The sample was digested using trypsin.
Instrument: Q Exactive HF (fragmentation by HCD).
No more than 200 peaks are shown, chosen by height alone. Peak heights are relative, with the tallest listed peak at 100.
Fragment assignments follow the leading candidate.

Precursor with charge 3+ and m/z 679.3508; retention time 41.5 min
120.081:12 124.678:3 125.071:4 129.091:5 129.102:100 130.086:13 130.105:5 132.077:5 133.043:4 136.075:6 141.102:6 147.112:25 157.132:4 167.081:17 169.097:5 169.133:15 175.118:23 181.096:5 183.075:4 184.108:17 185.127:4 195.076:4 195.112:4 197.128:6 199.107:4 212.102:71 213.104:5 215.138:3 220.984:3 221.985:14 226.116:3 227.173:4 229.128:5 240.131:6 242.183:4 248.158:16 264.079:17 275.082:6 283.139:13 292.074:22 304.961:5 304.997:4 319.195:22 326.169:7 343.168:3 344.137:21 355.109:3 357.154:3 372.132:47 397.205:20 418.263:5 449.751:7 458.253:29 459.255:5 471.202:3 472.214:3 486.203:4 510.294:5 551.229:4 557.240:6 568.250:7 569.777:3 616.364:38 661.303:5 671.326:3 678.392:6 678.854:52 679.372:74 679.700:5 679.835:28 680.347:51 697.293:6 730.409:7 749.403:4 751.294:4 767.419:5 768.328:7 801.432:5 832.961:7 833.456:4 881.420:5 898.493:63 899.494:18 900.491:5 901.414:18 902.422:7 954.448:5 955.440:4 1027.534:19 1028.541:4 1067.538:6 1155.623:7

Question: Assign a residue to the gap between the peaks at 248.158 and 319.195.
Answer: A gap of 71.037 fits alanine (A), residue mass 71.037.

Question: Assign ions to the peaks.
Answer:
y1: 147.11
y2: 248.16
y3: 319.20
y4: 418.26
y6: 616.36
y7: 730.41
y8: 801.43
y9: 898.49
y9^2: 449.75
y10: 1027.53
y11: 1155.62
y16^2: 832.96
b2: 212.10
b3: 372.13
b5: 568.25
b6: 697.29
b7: 768.33
b8: 881.42
b10^2: 569.78
y1-H2O: 129.10
y1-NH3: 130.09
b2-NH3: 195.08
b3-NH3: 355.11
b5-NH3: 551.23
b7-NH3: 751.29
a2: 184.11
a3: 344.14
internal PA-CO: 141.10
internal AL-CO: 157.13
internal PA: 169.10
internal PV-CO: 169.13
internal PT-H2O: 181.10
internal AL: 185.13
internal PV: 197.13
internal PT: 199.11
internal LK: 242.18
internal PAN: 283.14
internal PVE: 326.17
internal C[+57.0215]PV: 357.15
internal PVEA: 397.21
internal NC[+57.0215]PV: 471.20
imm. C(cam): 133.04
y1-H2O 13C: 130.11
b2 13C: 213.10
y16^2 13C: 833.46
y9 13C: 899.49
y9 13C2: 900.49
y10 13C: 1028.54

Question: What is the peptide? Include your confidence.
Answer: PNC[+57.0215]PVEALKEPANPTVATK (prob. 0.99)

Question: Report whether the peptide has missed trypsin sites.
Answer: The missed-cleavage count is 1, with no cut after K9.